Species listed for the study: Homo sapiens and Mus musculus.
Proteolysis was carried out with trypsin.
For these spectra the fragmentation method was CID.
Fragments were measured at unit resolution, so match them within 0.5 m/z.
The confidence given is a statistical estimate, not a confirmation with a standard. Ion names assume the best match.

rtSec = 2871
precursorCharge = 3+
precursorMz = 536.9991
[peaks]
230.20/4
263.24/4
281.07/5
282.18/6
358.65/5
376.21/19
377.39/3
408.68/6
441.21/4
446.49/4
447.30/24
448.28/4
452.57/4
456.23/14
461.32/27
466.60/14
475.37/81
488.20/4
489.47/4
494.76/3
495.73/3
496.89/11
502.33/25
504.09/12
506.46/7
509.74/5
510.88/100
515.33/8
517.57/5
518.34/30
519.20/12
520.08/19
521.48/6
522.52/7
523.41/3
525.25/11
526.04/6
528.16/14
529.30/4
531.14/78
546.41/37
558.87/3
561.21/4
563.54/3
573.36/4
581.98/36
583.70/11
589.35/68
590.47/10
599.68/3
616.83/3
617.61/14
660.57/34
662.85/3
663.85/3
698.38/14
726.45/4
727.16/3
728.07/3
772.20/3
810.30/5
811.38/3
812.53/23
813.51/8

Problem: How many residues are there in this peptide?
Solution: Residues: 11.

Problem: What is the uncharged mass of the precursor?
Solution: Take the m/z, subtract 1.00728, multiply what remains by 3, and you get 1607.975 Da.

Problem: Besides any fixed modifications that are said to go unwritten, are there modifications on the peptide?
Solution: Yes, this peptide has a TMT 6/10/11-plex tag on the N-terminus and a TMT 6/10/11-plex tag on K11.

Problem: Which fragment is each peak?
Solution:
376.21  y1 +K[+229.1629]
447.30  y2 +A
518.34  y3 +A
589.35  y4 +A
660.57  y5 +A
698.38  b4
812.53  b5 +N
475.37  b6^2+ +H
510.88  b7^2+ +A
546.41  b8^2+ +A
581.98  b9^2+ +A
617.61  b10^2+ +A
456.23  b2 or y7^2+
531.14  parent-H2O^3+
377.39  y1 M+1
448.28  y2 M+1
519.20  y3 M+1
590.47  y4 M+1
813.51  b5 M+1

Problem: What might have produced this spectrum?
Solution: [+229.1629]-LILENHAAAAK[+229.1629] (high)

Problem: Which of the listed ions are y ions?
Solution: y1, y2, y3, y4 and y5.